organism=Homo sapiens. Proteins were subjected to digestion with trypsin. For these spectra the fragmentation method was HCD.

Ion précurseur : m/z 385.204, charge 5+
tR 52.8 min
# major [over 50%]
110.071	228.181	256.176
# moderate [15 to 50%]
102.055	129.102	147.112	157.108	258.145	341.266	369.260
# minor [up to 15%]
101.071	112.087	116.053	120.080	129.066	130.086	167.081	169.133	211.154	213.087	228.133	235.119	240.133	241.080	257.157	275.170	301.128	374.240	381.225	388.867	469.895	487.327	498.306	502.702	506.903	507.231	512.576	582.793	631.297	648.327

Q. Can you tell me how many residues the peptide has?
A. A total of 15 residues.

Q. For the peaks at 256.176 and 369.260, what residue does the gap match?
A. The gap equals 113.084 and corresponds to leucine or isoleucine (L/I), which has a residue mass of 113.084.

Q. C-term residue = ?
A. K = lysine.

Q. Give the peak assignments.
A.
immonium Q	101.07
immonium E	102.06
immonium H	110.07
immonium R-17	112.09
b2-17^2	120.08
y1-18	129.10
y1-17	130.09
y1	147.11
internal VQ	228.13
a2	228.18
b2	256.18
y2-17	258.15
y2	275.17
internal HY	301.13
a3	341.27
b3	369.26
y3	374.24
y4	487.33
b4	498.31
y9-17^2	582.79
y10^2	648.33

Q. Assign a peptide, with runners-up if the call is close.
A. RVLEENQEHYHIVQK (secure)

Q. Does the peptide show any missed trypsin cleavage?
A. The enzyme failed to cut after R1, giving a count of 1.